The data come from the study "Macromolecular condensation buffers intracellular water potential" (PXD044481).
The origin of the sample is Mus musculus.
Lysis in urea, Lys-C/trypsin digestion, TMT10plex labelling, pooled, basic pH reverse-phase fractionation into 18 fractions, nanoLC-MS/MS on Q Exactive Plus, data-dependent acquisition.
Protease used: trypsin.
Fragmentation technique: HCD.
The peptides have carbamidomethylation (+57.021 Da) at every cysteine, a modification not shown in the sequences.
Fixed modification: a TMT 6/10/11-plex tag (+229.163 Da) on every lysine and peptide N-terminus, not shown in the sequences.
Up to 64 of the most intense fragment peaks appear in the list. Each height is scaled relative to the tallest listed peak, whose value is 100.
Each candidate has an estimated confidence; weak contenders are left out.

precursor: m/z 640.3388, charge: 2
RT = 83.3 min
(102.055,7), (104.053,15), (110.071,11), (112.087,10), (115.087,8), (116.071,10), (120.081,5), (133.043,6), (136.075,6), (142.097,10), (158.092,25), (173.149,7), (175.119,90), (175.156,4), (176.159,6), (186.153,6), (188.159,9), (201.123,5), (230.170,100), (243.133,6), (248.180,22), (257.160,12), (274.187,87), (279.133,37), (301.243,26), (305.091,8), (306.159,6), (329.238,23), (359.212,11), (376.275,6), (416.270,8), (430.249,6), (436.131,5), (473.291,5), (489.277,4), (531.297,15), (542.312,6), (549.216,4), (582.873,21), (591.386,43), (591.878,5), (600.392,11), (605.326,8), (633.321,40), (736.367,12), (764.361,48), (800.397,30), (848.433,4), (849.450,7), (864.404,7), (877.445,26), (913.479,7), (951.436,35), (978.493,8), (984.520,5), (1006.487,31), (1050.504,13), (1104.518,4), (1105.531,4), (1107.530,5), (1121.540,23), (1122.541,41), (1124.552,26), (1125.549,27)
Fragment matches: y1 +R (175.119), y2 +V (274.187), y7 (864.404), y8 +S (951.436), b1 +V (329.238), b2 +S (416.270), b3 +G (473.291), b4 +C (633.321), b5 +M (764.361), b6 +L (877.445), b7 +E (1006.487), y1-NH3 (158.092), y2-NH3 (257.160), a1 (301.243), a4 (605.326), a5 (736.367), a6 (849.450), a7 (978.493), internal-LE (243.133), internal-SGC (305.091), internal-SGCM (436.131), Imm-E (102.055), Imm-M (104.053), Imm-R-NH3 (112.087), Imm-C(cam) (133.043), cleaved tag (230.170)
Top hit: VSGCMLEVR
Assignment confidence: confident, 99%
Mods: only the fixed ones
Calculated mass: 1278.6627 Da
Bond coverage: 8 of 8
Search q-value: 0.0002
Protein match: EKC/KEOPS complex subunit Lage3 (Lage3, Q9CR70)
Residues: 104-112
Measured neutral mass: 1278.663 Da